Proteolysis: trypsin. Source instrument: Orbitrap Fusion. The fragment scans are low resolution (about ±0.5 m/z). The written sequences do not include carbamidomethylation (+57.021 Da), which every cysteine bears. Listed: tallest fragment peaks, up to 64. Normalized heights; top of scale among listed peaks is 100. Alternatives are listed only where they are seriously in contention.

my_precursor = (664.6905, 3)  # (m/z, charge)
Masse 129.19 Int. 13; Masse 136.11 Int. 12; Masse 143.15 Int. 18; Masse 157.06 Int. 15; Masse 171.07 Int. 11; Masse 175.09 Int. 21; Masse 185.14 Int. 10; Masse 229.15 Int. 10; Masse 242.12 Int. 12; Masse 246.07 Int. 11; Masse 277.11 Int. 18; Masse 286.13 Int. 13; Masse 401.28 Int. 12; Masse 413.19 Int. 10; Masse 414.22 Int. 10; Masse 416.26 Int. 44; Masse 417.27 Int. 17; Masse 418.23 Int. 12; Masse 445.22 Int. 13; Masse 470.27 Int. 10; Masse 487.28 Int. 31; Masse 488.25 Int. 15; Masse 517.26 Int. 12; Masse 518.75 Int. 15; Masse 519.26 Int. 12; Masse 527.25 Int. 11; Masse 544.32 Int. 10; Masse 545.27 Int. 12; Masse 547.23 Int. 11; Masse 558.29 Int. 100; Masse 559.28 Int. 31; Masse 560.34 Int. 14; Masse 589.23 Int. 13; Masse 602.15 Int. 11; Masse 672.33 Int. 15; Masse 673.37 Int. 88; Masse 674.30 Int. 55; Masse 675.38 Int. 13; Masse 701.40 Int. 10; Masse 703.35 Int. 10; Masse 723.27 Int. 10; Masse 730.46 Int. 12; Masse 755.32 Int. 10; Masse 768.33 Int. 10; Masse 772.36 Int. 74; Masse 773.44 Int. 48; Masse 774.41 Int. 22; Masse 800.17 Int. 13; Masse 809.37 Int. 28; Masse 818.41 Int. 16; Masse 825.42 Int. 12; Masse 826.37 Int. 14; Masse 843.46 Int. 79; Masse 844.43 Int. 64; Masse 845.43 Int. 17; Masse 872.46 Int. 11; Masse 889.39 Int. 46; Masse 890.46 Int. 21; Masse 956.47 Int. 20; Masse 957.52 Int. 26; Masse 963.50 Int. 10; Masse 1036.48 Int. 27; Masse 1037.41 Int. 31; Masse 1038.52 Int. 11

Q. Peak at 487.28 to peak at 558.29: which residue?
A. A gap of 71.01 fits alanine (A), residue mass 71.04.

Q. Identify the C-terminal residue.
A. Arginine [R].

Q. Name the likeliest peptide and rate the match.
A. IKEM(ox)ATQAFLAVDAAGLAR
Conf.: 0.99
Could also be: nothing close

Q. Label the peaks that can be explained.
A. 157.06 [y1-H2O], 175.09 [y1], 229.15 [y2-NH3], 242.12 [b2], 246.07 [y2], 416.26 [y4], 417.27 [y4 isotope], 445.22 [b8 2+], 487.28 [y5], 518.75 [b9 2+], 558.29 [y6], 559.28 [y6 isotope], 589.23 [b5], 672.33 [b6-H2O], 673.37 [y7], 772.36 [y8], 773.44 [y8 isotope], 818.41 [b7], 843.46 [y9], 889.39 [b8], 890.46 [b8 isotope], 956.47 [y10], 1036.48 [b9]

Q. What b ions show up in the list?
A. b2, b5, b7, b8 and b9.

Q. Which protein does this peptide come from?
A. D-alanine--D-alanine ligase (ddl, Q10X06), residues 291 to 309.